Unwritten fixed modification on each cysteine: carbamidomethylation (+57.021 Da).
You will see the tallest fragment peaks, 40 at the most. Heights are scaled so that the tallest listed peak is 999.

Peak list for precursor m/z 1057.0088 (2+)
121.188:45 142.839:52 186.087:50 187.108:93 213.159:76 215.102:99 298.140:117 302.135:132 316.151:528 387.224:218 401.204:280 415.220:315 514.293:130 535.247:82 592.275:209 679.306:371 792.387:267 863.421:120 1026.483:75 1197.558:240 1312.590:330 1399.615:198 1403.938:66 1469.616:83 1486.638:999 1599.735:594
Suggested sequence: ISDVVLSSDGNYALSGSWDK (confidence 99%)
Mods: none | Monoisotopic mass: 2112.0011 Da | Error: +0.9 ppm | Share of listed intensity explained: 96% | Bonds covered: 13 of 19 | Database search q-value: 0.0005 | Taxon: Spodoptera frugiperda | Observed mass: 2112.003 Da | Residues the ladder does not order: I1-D3, G10-N11, S17-K20
Peak assignments: 187.108 = internal DV-28, 213.159 = internal VL, 215.102 = internal DV, 298.140 = b3-18, 302.135 = internal SDV, 316.151 = b3, 387.224 = a4, 401.204 = internal SDVV, 415.220 = b4, 514.293 = b5, 535.247 = y4, 592.275 = y5, 679.306 = y6, 792.387 = y7, 863.421 = y8, 1026.483 = y9, 1197.558 = y11, 1312.590 = y12, 1399.615 = y13, 1469.616 = y14-17, 1486.638 = y14, 1599.735 = y15

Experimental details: The study's record names Spodoptera frugiperda and Trichoplusia ni. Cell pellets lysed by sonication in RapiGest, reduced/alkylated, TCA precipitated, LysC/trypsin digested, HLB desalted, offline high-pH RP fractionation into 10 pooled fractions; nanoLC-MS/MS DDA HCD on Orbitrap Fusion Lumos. The proteins were cleaved with trypsin. These are deconvoluted peaks, so an ion of higher charge, the precursor included, can appear at its 1+ m/z.